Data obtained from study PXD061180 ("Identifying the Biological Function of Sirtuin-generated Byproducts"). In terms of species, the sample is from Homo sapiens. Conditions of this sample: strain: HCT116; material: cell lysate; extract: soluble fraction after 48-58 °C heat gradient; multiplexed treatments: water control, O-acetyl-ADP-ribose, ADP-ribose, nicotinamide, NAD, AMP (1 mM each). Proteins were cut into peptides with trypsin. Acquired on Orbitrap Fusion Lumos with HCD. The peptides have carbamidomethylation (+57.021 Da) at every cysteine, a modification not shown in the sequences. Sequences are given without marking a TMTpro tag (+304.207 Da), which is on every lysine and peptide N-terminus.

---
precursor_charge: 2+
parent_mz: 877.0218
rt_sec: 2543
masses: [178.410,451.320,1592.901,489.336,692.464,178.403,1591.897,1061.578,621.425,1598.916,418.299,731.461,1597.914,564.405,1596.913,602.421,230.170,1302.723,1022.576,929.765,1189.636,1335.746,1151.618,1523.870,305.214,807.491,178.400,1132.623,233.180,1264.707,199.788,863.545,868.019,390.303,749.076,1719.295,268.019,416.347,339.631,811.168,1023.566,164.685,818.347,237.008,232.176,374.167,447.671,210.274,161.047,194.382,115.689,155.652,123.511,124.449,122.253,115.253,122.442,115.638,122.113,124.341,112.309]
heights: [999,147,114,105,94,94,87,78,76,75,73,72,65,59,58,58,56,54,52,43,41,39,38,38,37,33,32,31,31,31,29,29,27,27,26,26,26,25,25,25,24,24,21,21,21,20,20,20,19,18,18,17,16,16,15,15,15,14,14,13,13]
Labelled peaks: 451.320 y1 +K, 564.405 y2 +I, 621.425 y3 +G, 692.464 y4 +A, 807.491 y5 +D, 1022.576 y7 +SQ, 1151.618 y8 +E, 1264.707 y9 +I, 1335.746 y10 +A, 418.299 b1 +L, 489.336 b2 +A, 602.421 b3 +I, 731.461 b4 +E, 1061.578 b7 +SQD, 1132.623 b8 +A, 1189.636 b9 +G, 1302.723 b10 +I, 390.303 a1, 868.019 precursor-H2O++, 305.214 tag ion
Assignment: LAIESQDAGIK 99%
Mods: only the fixed ones | Chemical formula: C65[13C]14H135N15[15N]4O24 | Mass error: +0.7 ppm | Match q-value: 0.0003 | Source protein: Synaptosomal-associated protein 23 (SNAP23, O00161) | Protein positions: 30-40 | Organism: Homo sapiens | Termini: one end was not made by the enzyme | Residues whose order the peaks leave open: S5-Q6